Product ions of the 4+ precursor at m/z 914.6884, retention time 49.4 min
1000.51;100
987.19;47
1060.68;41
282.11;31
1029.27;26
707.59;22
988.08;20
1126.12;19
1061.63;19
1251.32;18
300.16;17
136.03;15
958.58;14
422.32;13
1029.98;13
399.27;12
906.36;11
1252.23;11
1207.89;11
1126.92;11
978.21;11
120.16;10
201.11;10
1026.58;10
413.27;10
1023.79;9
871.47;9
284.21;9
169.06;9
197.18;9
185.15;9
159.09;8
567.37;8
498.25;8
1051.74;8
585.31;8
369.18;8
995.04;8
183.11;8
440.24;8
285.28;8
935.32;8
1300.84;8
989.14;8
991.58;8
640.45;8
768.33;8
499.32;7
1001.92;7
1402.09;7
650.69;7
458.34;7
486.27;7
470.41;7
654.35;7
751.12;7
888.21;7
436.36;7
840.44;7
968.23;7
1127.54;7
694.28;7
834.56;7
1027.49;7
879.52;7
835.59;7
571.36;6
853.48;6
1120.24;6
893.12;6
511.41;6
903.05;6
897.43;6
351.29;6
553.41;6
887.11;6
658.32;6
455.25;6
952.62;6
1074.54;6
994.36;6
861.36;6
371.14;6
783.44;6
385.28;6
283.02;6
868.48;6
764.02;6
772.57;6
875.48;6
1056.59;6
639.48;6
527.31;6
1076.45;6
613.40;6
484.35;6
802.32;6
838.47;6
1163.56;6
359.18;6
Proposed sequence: ISVLSASPVSDVSYMFGSSQSLLHSSNSSHQSSSR, 99%
Modified residues: none | Theoretical neutral mass: 3654.7220 Da | Mass error: +0.7 ppm | Share of listed intensity explained: 44% | Bond coverage: 16 of 34 | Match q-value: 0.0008 | Observed mass: 3654.724 Da
Assignments: 436.36 (y4), 875.48 (y8), 1076.45 (y10), 1163.56 (y11), 958.58 (y18²⁺), 987.19 (y19²⁺), 1060.68 (y20²⁺), 1126.12 (y21²⁺), 1207.89 (y22²⁺), 1251.32 (y23²⁺), 1000.51 (y28³⁺), 1029.27 (y29³⁺), 201.11 (b2), 300.16 (b3), 413.27 (b4), 571.36 (b6), 658.32 (b7), 1056.59 (b11), 183.11 (b2-H2O), 282.11 (b3-H2O), 553.41 (b6-H2O), 640.45 (b7-H2O), 707.59 (y20³⁺ or y13²⁺), 120.16 (immonium F), 136.03 (immonium Y)

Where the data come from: The sample: run type: standard; material: synthetic tryptic peptide pool. Data were collected with HCD fragmentation on Orbitrap Fusion ETD. MS2 resolution: low (0.5 m/z tolerance). No biological sample was used; the peptides were synthesised.